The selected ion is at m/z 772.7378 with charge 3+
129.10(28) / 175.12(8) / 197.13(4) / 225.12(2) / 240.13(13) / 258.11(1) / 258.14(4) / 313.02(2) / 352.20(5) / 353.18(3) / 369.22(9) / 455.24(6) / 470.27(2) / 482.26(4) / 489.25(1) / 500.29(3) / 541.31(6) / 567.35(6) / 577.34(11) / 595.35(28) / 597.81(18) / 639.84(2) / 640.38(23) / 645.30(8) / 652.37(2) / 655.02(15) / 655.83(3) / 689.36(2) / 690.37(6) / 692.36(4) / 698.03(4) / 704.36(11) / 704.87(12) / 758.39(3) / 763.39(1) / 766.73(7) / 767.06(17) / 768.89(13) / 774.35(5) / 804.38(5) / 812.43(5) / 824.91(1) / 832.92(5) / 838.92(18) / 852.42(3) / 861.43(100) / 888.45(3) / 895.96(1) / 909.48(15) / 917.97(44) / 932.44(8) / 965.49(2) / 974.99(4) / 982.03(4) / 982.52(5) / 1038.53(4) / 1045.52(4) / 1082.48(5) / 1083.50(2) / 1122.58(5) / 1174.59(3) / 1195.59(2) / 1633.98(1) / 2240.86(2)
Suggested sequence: [Gln->pyro-Glu]-QLEKIGQQVDREPGDVATPPR
How sure: 0.99
Alternative assignments: -
From protein: Origin recognition complex subunit 6 (ORC6, Q9Y5N6)
Protein positions: 178-198
Taxon: Homo sapiens
Observed mass: 2315.192 Da
Annotation: 175.12 (y1) | 369.22 (y3) | 470.27 (y4) | 541.31 (y5) | 640.38 (y6) | 812.43 (y8) | 909.48 (y9) | 455.24 (y9²⁺) | 1038.53 (y10) | 597.81 (y11²⁺) | 704.87 (y13²⁺) | 768.89 (y14²⁺) | 832.92 (y15²⁺) | 861.43 (y16²⁺) | 917.97 (y17²⁺) | 982.03 (y18²⁺) | 655.02 (y18³⁺) | 698.03 (y19³⁺) | 225.12 (b2) | 482.26 (b4) | 595.35 (b5) | 652.37 (b6) | 1122.58 (b10) | 639.84 (b11²⁺) | 704.36 (b12²⁺) | 838.92 (b15²⁺) | 888.45 (b16²⁺) | 352.20 (y3-NH3) | 852.42 (y16-H2O²⁺) | 577.34 (b5-H2O) | 763.39 (b7-NH3) | 965.49 (b18-H2O²⁺) | 197.13 (a2) | 567.35 (a5) | 766.73 (prec-H2O³⁺) | 767.06 (prec-NH3³⁺) | 240.13 (internal EK-H2O) | 258.14 (internal EK) | 982.52 (y18²⁺ isotope)

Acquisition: Sample organism: Homo sapiens. Protein cleavage by trypsin. Acquired with HCD fragmentation.